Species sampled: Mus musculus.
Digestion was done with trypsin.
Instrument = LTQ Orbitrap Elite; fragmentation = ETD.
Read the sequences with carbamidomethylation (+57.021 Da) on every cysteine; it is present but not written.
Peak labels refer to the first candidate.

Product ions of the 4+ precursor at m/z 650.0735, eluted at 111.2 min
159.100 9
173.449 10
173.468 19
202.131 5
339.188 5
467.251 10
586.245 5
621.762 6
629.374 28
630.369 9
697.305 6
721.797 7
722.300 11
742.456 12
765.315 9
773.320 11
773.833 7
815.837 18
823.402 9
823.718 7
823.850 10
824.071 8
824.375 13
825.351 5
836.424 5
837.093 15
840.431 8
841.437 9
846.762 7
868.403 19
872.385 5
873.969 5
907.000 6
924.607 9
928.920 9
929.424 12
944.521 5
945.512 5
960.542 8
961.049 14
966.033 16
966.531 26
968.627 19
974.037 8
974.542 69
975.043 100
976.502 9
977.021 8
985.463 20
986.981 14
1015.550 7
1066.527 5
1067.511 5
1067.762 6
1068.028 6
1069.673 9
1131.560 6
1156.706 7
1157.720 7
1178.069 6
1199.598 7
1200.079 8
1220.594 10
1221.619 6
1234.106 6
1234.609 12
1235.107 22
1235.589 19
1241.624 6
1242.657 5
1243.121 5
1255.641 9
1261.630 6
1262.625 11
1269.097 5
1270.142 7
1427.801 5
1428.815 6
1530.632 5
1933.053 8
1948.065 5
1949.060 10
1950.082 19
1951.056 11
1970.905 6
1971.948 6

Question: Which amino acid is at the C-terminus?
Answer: Lysine, written K.

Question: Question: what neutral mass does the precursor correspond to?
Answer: Take the m/z, subtract 1.00728, multiply what remains by 4, and you get 2596.265 Da.

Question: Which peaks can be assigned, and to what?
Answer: z2 +AK at 202.131; z3 +H at 339.188; z4 +Q at 467.251; z10++ at 586.245; z11++ +A at 621.762; z13++ +AE at 721.797; z14++ +S at 765.315; z15++ +T at 815.837; z16++ +I at 872.385; z17++ +I at 928.920; z18++ +L at 985.463; c5 at 629.374; c6 +L at 742.456; c8 +II at 968.627; c9 +T at 1069.673; c10 +S at 1156.706; c13 +AEA at 1427.801; c19++ at 1066.527; c22++ +QHA at 1234.609; c22+++ at 823.402; z14+H at 1530.632; z13++ isotope at 722.300; z17++ isotope at 929.424; c10 isotope at 1157.720; c22++ isotope at 1235.107; c13 isotope at 1428.815

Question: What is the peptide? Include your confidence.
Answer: INLDRLIITSAEASPAECCQHAK [very high, 98%]

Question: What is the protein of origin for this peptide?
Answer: GTPase-activating protein and VPS9 domain-containing protein 1 (Gapvd1, Q6PAR5), residues 53 to 75.